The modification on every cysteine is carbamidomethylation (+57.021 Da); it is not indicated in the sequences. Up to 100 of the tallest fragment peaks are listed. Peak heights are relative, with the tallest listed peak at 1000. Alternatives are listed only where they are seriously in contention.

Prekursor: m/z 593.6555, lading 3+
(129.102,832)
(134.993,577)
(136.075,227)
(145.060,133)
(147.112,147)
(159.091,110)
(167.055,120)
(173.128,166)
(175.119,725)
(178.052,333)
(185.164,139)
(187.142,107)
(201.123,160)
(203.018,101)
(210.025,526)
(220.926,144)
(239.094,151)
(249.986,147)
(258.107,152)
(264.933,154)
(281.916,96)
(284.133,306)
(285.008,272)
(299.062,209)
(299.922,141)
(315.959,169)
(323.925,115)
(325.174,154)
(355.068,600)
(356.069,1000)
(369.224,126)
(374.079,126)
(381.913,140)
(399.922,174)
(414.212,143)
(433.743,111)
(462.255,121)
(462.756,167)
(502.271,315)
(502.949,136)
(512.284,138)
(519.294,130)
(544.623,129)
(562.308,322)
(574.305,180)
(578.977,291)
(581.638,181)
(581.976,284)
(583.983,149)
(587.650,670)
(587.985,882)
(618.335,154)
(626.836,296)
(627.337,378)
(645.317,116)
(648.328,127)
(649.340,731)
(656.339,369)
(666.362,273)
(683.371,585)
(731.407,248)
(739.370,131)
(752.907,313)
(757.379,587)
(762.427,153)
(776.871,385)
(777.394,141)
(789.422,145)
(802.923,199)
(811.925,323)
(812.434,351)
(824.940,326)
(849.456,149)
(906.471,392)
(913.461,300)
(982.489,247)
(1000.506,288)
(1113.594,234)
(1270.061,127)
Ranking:
1. [Acetyl]-AGSRLETVGSIFSRTR (prob. 99%)
Modifications: acetylation on the N-terminus
Explained intensity: 49%
Backbone bonds with an ion: 11 of 15
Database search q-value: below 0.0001
Source protein: Small ribosomal subunit protein mS23 (MRPS23, Q9Y3D9)
Organism: Homo sapiens
Measured neutral mass: 1777.945 Da
Annotated peaks:
mz,ion
145.060,int GS
173.128,int TV-CO
175.119,y1
201.123,int TV
258.107,b3
325.174,y5-NH3²⁺
414.212,b4
433.743,y7²⁺
462.255,y8²⁺
502.271,y4-NH3
519.294,y4
562.308,y10²⁺
587.650,p-H2O³⁺
587.985,p-NH3³⁺
618.335,y11-NH3²⁺
626.836,y11²⁺
627.337,y11²⁺ isotope
649.340,y5-NH3
656.339,b6
666.362,y5
683.371,y12²⁺
739.370,b7-H2O
752.907,y13-NH3²⁺
757.379,b7
762.427,y6-NH3
802.923,b15²⁺
824.940,y15-NH3²⁺
849.456,y7-NH3
906.471,y8-NH3
913.461,b9
982.489,b10-H2O
1000.506,b10
1113.594,b11

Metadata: Species in the dataset: Homo sapiens and Mus musculus. Proteins were subjected to digestion with trypsin. Measurements were performed with Q Exactive as the instrument.